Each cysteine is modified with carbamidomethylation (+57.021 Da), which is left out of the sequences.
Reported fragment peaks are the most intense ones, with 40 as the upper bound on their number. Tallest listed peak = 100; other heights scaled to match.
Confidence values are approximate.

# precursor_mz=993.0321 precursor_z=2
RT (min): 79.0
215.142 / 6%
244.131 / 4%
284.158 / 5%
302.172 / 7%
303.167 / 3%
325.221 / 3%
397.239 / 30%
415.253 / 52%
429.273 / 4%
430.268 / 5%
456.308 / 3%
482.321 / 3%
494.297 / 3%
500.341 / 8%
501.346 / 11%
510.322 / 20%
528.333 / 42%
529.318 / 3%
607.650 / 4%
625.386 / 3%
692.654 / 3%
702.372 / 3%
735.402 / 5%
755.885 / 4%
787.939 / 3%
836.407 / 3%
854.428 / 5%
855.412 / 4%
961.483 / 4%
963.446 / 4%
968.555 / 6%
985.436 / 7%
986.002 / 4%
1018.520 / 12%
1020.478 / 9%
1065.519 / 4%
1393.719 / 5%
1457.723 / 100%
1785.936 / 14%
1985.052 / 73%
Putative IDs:
1) TVTLIPGDGIGPEISAAVM(ox)K, 90%
Formula: C87H149N21O29S
Theoretical neutral mass: 1984.0551 Da
Intensity explained: 75%
Protein match: Isocitrate dehydrogenase [NAD] subunit alpha, mitochondrial (IDH3A, P41563)
Location: 33-52
Protein's organism: Bos taurus
Peaks accounted for: 284.158 (b3-H2O+); 302.172 (b3+); 397.239 (b4-H2O+); 415.253 (b4+); 500.341 (a5+); 510.322 (b5-H2O+); 528.333 (b5+); 625.386 (b6+); 735.402 (y7+); 961.483 (y9+); 1018.520 (y10+); 1393.719 (y15-CH4SO+); 1457.723 (y15+); 1985.052 (precursor+)

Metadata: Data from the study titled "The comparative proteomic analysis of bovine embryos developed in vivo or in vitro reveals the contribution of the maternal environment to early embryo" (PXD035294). The sample derives from Bos taurus. The proteins had been digested by trypsin. What were the spectra measured on? timsTOF.